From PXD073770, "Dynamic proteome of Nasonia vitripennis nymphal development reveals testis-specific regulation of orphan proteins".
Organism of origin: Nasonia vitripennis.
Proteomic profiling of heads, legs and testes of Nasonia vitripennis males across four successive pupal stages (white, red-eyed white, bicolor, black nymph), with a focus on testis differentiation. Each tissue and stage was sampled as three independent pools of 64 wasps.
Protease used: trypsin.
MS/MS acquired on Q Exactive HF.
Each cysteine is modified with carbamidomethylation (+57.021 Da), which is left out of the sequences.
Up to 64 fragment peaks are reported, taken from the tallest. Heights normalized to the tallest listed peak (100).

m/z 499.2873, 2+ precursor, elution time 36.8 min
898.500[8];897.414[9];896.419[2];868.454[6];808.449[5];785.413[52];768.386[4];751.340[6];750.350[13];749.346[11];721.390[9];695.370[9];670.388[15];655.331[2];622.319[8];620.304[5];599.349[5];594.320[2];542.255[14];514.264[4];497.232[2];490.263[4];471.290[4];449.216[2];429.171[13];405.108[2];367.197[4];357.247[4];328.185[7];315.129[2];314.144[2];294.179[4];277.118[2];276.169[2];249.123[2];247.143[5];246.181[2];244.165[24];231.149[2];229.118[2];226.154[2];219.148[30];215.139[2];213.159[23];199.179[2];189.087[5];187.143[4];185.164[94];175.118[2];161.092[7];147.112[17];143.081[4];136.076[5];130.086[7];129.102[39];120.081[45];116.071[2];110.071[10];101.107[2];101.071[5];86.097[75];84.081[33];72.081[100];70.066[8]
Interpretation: VLDAQNLPK [near certain, 99%]
Theoretical neutral mass: 996.5604 Da
Bonds covered: 8 of 8
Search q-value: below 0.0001
Protein's organism: Nasonia vitripennis
Assignments: P immonium (70.066), V immonium (72.081), K-NH3 immonium (84.081), L/I immonium (86.097), Q immonium (101.071), K immonium (101.107), y1-H2O (129.102), y1-NH3 (130.086), y1 (147.112), a2 (185.164), b2 (213.159), y2-H2O (226.154), int(LD) (229.118), y2 (244.165), int(AQN) (314.144), int(DAQ) (315.129), b3 (328.185), y3 (357.247), int(DAQN) (429.171), y4 (471.290), y5 (599.349), y6 (670.388), y7-NH3 (768.386), y7 (785.413), y8 (898.500)